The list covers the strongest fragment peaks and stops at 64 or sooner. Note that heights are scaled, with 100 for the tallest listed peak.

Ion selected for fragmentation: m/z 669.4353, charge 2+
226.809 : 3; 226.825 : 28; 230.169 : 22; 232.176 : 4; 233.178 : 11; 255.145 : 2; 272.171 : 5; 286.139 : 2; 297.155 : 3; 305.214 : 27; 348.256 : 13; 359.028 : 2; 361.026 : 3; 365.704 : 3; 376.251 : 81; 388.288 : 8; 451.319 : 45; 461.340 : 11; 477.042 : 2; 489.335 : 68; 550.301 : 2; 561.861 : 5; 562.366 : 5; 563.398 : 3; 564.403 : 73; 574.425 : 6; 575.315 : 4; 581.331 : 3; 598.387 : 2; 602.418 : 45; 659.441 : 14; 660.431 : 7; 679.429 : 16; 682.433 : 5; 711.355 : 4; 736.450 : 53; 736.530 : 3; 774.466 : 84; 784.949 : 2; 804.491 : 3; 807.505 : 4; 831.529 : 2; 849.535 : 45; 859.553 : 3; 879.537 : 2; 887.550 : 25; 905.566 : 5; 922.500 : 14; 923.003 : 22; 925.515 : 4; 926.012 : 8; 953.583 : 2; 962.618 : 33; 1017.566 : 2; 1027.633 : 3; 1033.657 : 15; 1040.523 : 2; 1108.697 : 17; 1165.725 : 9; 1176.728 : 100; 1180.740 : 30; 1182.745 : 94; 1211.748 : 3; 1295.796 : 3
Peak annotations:
* 286.139 = int(IGD)
* 305.214 = tag ion
* 348.256 = a1
* 376.251 = b1
* 451.319 = y1
* 461.340 = a2
* 489.335 = b2
* 564.403 = y2
* 574.425 = a3
* 602.418 = b3
* 659.441 = b4
* 660.431 = prec-18^2
* 679.429 = y3
* 736.450 = y4
* 774.466 = b5
* 831.529 = y5-18
* 849.535 = y5
* 859.553 = a6
* 887.550 = b6
* 962.618 = y6
Possible identities: {"[TMTpro]-AIIGDIK[TMTpro]": 0.65, "[TMTpro]-AILGDLK[TMTpro]": 0.35}
Precursor neutral mass: 1336.856 Da

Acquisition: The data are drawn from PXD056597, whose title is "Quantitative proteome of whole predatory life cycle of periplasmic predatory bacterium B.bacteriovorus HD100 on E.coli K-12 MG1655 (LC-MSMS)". Source organism: Bdellovibrio bacteriovorus HD100. Experimental condition: strain: HD100 and K-12 MG1655; material: cell pellet; genotype: wild type; medium: Ca/HEPES buffer. Digested with trypsin. These spectra were measured on Orbitrap Fusion Lumos.